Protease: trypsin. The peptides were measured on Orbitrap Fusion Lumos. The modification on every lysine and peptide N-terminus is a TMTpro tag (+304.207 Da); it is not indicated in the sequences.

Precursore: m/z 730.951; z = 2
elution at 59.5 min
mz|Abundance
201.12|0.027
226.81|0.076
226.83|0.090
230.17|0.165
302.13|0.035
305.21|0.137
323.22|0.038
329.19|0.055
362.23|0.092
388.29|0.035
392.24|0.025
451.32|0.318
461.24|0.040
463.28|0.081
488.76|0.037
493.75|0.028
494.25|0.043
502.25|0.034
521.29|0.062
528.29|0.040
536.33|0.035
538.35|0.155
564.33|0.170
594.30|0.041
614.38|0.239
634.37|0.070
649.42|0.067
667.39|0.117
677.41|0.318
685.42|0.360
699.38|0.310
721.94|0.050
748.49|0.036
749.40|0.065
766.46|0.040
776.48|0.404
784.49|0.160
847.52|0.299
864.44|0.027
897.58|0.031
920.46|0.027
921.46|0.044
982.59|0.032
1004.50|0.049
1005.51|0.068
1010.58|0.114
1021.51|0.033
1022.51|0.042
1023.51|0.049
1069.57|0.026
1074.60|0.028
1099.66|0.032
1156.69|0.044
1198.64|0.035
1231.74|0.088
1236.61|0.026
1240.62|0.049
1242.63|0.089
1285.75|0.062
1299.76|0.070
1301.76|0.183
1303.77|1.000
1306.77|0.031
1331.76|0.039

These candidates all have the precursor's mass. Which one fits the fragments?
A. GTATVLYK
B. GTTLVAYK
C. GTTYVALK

Choose B, GTTLVAYK.

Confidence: 0.99
Peak annotations:
305.21 whole tag
362.23 b1+
451.32 y1+
463.28 b2+
536.33 a3+
564.33 b3+
614.38 y2+
677.41 b4+
685.42 y3+
721.94 precursor-H2O++
748.49 a5+
776.48 b5+
784.49 y4+
847.52 b6+
897.58 y5+
982.59 a7+
1010.58 b7+
1099.66 y7+
Likely also present: SELDNGTVTAEVESK/3 at m/z 729.73, with b2+ 521.29, y2+ 538.35, b3+ 634.37, y3+ 667.39, b4+ 749.40, y4+ 766.46, b6+ 920.46, b7+ 1021.51